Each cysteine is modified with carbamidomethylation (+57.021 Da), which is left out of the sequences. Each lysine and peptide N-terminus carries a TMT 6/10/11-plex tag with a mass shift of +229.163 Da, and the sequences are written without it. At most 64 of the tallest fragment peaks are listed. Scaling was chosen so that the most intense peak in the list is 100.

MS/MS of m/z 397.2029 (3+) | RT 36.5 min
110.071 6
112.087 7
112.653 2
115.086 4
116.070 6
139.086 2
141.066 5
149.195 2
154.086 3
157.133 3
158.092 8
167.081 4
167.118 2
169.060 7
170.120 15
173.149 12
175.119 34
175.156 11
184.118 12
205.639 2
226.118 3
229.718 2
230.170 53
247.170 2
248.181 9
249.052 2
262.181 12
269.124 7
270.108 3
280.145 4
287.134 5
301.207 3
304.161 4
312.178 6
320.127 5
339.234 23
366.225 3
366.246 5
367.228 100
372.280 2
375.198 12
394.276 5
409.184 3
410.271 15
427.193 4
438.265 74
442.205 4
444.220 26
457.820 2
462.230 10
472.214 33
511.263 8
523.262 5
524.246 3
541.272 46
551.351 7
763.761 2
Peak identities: 110.071 [Imm-H], 112.087 [Imm-R-NH3], 158.092 [y1-NH3], 175.119 [y1], 184.118 [b1++], 230.170 [cleaved tag], 287.134 [y2-NH3], 304.161 [y2], 320.127 [y5++], 339.234 [a1], 367.228 [b1], 375.198 [y3], 410.271 [a2], 438.265 [b2], 444.220 [y4-H3PO4], 541.272 [y5-H3PO4], 551.351 [b3]
Putative peptide: HAIPS(+79.97)AER
Reliability: confident, 99%
Molecular formula: C45[13C]4H82N14[15N]O17P
Precursor mass error: +1.1 ppm
From protein: La-related protein 4B (LARP4B, Q92615)
Residues: 420-427
Residues the ladder does not order: P4-S5

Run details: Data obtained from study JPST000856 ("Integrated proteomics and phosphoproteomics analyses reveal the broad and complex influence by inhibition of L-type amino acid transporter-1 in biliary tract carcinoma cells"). Organism(s): Homo sapiens. Recorded for this sample: strain: KKU-055; material: biliary tract cancer cells; extract: IMAC phosphopeptide enrichment. Digestion protease: trypsin. Acquisition was done on Q Exactive.